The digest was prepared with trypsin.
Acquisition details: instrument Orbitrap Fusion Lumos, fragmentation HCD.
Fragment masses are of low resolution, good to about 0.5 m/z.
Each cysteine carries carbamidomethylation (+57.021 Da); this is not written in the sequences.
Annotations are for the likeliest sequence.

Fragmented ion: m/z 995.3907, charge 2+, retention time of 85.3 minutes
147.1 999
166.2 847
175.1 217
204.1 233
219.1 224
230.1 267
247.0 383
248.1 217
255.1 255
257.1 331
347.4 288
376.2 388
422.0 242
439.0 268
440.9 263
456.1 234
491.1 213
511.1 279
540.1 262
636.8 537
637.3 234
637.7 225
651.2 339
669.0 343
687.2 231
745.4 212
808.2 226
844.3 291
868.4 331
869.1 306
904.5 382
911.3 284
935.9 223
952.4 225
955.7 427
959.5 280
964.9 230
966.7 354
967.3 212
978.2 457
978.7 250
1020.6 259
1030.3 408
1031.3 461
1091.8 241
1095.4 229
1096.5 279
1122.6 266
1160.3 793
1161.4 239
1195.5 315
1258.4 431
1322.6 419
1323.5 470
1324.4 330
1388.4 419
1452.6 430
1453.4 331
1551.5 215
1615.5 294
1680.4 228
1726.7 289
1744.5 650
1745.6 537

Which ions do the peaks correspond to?
175.1 (y1), 439.0 (y3), 844.3 (y6), 959.5 (y7), 1030.3 (y8), 1322.6 (y10), 808.2 (y12^2), 247.0 (b2), 376.2 (b3), 1031.3 (b8), 1551.5 (b12), 1726.7 (y13-NH3), 219.1 (a2), 511.1 (a4)

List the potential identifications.
VM[+15.9949]EYEYEADM[+15.9949]EETYR (very high)

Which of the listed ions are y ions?
y1, y3, y6, y7, y8, y10 and y12.

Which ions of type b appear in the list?
b2, b3, b8 and b12.